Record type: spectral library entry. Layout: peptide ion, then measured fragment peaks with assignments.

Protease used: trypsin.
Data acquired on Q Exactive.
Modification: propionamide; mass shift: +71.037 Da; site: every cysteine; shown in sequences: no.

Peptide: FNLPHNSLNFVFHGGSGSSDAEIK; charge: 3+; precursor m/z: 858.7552
102.055; 87 (imm E) / 110.072; 570 (imm H) / 120.081; 666 (imm F) /
129.103; 291 (y1-18) / 130.087; 226 (y1-17) / 136.076; 183 /
147.113; 385 (y1) / 166.062; 121 / 171.113; 86 /
175.119; 128 / 185.129; 115 / 201.123; 78 (SL internal) /
207.125; 91 (PH-28 internal) / 217.098; 81 / 234.123; 88 (a2) /
235.119; 327 (PH internal) / 242.151; 141 / 245.093; 102 (b2-17) /
260.197; 393 (y2) / 262.119; 1000 (b2) / 367.235; 138 /
371.231; 107 (y3-18) / 375.201; 123 (b3) / 385.247; 107 /
392.182; 110 / 460.278; 215 (y4) / 466.304; 138 /
484.315; 93 / 572.766; 213 (y12(2+)) / 646.301; 104 (y13(2+)) /
663.320; 95 (PHNSLN internal) / 701.672; 141 / 705.331; 76 /
723.355; 74 (b6) / 734.020; 230 (y21(3+)) / 743.480; 102 /
810.391; 137 (b7) / 841.486; 222 / 870.890; 89 /
885.320; 90 / 906.422; 74 / 909.452; 82 /
923.467; 77 (b8) / 926.442; 85 (y18(2+)) / 950.445; 161 (y10) /
970.935; 162 / 975.482; 88 / 983.469; 195 (y19(2+)) /
1007.466; 523 (y11) / 1028.491; 72 / 1037.514; 112 (b9) /
1051.997; 90 (y20(2+)) / 1056.527; 78 / 1057.991; 99 (b20(2+)) /
1100.528; 258 (y21(2+)) / 1144.528; 266 (y12) / 1158.035; 91 (b22(2+)) /
1158.561; 102 / 1184.584; 132 (b10) / 1241.601; 103 /
1283.665; 100 (b11) / 1284.649; 81 / 1291.592; 157 (y13) /
1430.731; 78 (b12)
Probability correct: 0.99